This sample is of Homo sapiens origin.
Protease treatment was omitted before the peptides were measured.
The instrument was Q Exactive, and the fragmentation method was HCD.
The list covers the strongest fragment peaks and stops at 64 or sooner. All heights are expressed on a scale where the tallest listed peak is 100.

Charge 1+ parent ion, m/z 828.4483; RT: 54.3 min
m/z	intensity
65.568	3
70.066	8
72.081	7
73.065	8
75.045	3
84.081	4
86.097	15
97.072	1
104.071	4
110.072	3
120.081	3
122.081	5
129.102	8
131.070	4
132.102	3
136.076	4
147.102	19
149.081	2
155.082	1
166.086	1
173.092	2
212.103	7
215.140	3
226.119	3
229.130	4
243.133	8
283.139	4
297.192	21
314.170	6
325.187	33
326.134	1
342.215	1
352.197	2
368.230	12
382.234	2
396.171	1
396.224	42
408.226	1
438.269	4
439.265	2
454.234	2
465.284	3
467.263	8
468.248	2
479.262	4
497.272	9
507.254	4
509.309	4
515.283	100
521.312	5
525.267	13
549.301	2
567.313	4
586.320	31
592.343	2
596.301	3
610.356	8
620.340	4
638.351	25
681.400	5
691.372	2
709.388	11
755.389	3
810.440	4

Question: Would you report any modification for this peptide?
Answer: No, none.

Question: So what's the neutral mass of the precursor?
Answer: Take the m/z, subtract 1.00728, multiply what remains by 1, and you get 827.441 Da.

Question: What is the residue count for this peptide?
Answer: The peptide is 9 residues long.

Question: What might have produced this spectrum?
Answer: LEAPGGIAT, 99%

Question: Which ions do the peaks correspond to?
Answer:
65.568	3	none
70.066	8	imm(P)
72.081	7	none
73.065	8	none
75.045	3	none
84.081	4	none
86.097	15	imm(L/I)
97.072	1	none
104.071	4	none
110.072	3	none
120.081	3	none
122.081	5	none
129.102	8	none
131.070	4	none
132.102	3	none
136.076	4	none
147.102	19	none
149.081	2	none
155.082	1	int. PG
166.086	1	none
173.092	2	y2-H2O
212.103	7	int. PGG
215.140	3	a2
226.119	3	int. APG
229.130	4	none
243.133	8	b2
283.139	4	int. APGG
297.192	21	none
314.170	6	b3
325.187	33	int. PGGI
326.134	1	none
342.215	1	none
352.197	2	none
368.230	12	none
382.234	2	none
396.171	1	none
396.224	42	int. PGGIA
408.226	1	none
438.269	4	none
439.265	2	none
454.234	2	none
465.284	3	none
467.263	8	none
468.248	2	b5
479.262	4	none
497.272	9	y6-H2O
507.254	4	b6-H2O
509.309	4	none
515.283	100	y6
521.312	5	none
525.267	13	b6
549.301	2	none
567.313	4	none
586.320	31	y7
592.343	2	none
596.301	3	none
610.356	8	a7
620.340	4	b7-H2O
638.351	25	b7
681.400	5	none
691.372	2	b8-H2O
709.388	11	b8
755.389	3	none
810.440	4	p-H2O

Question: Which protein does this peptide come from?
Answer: COP9 signalosome complex subunit 8 (COPS8, Q99627), residues 25 to 33.

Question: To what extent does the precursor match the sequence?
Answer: By calculation the m/z is 828.4462, which means an error of +2.6 ppm.

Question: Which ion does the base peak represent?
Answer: m/z 515.283 = y6; the last 6 residues (PGGIAT), charge 1+.